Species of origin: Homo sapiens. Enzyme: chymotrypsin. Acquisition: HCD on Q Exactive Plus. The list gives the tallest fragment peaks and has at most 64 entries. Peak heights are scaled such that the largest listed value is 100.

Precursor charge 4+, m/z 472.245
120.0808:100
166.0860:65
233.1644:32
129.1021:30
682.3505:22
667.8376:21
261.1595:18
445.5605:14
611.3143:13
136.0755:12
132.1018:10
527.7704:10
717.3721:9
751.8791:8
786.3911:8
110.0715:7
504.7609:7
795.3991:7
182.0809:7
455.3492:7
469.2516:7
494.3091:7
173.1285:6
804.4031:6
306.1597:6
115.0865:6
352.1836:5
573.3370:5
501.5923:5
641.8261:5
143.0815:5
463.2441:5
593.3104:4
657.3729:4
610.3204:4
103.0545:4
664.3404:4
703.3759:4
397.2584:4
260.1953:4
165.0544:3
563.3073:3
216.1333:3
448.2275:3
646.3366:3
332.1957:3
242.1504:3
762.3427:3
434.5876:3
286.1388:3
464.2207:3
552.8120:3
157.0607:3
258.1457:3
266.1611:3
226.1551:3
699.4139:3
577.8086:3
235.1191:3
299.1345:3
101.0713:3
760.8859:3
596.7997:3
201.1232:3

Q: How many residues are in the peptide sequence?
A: Residues: 18.

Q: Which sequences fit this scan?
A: AASSKKPPISHDDVSSIF
Match confidence: firm

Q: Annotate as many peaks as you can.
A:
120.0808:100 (immonium F)
166.0860:65 (y1)
233.1644:32 (?)
129.1021:30 (?)
682.3505:22 (?)
667.8376:21 (b13++)
261.1595:18 (y2-H2O)
445.5605:14 (b13+++)
611.3143:13 (?)
136.0755:12 (?)
132.1018:10 (?)
527.7704:10 (?)
717.3721:9 (b14++)
751.8791:8 (b15-H2O++)
786.3911:8 (?)
110.0715:7 (immonium H)
504.7609:7 (?)
795.3991:7 (b16-H2O++)
182.0809:7 (?)
455.3492:7 (?)
469.2516:7 (?)
494.3091:7 (?)
173.1285:6 (IS-CO internal)
804.4031:6 (b16++)
306.1597:6 (?)
115.0865:6 (a2)
352.1836:5 (?)
573.3370:5 (b6)
501.5923:5 (?)
641.8261:5 (?)
143.0815:5 (b2)
463.2441:5 (?)
593.3104:4 (?)
657.3729:4 (?)
610.3204:4 (b12++)
103.0545:4 (?)
664.3404:4 (?)
703.3759:4 (?)
397.2584:4 (?)
260.1953:4 (?)
165.0544:3 (?)
563.3073:3 (?)
216.1333:3 (SK internal)
448.2275:3 (?)
646.3366:3 (?)
332.1957:3 (?)
242.1504:3 (?)
762.3427:3 (?)
434.5876:3 (?)
286.1388:3 (?)
464.2207:3 (?)
552.8120:3 (b11++)
157.0607:3 (?)
258.1457:3 (?)
266.1611:3 (?)
226.1551:3 (KP internal)
699.4139:3 (?)
577.8086:3 (?)
235.1191:3 (?)
299.1345:3 (b4-H2O)
101.0713:3 (?)
760.8859:3 (b15++)
596.7997:3 (?)
201.1232:3 (IS internal)

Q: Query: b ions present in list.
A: b2, b6, b11, b12, b13, b14, b15 and b16.

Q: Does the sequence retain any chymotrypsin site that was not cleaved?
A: Count: 0.